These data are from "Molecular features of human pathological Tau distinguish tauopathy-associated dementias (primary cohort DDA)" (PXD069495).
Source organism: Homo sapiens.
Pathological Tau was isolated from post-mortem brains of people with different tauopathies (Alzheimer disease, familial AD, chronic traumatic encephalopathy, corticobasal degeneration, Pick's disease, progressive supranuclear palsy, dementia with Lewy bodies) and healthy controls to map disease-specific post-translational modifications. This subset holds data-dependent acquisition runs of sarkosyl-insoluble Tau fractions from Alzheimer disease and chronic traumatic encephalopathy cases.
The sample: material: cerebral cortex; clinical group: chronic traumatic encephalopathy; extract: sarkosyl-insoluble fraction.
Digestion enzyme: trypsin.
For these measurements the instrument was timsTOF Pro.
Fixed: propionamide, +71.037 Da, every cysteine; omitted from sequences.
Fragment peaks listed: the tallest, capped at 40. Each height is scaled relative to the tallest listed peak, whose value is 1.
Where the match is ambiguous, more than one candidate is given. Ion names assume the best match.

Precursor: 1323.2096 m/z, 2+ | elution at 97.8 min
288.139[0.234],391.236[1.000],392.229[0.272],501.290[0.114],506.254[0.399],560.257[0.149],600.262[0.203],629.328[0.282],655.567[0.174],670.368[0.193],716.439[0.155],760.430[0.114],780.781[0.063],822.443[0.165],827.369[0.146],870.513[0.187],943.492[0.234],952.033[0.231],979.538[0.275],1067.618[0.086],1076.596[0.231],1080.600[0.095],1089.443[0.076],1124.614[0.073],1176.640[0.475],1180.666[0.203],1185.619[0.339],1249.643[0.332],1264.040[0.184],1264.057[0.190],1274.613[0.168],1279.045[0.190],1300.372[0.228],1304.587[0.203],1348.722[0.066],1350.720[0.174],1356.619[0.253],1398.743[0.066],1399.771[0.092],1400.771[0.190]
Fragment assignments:
* 391.24 = y3
* 506.25 = y4
* 1076.60 = y10
* 288.14 = b2
* 629.33 = b5
* 943.49 = b8
* 1185.62 = b10
* 1176.64 = b22++
Interpretation: CIIVEEGKEILVGDVGVTITDPFK, good
PTMs: only the fixed ones
Formula: C119H197N27O38S
Calculated monoisotopic mass: 2644.4034 Da
Mass error: +0.5 ppm
Matched intensity: 38%
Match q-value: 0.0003
Observed mass: 2644.405 Da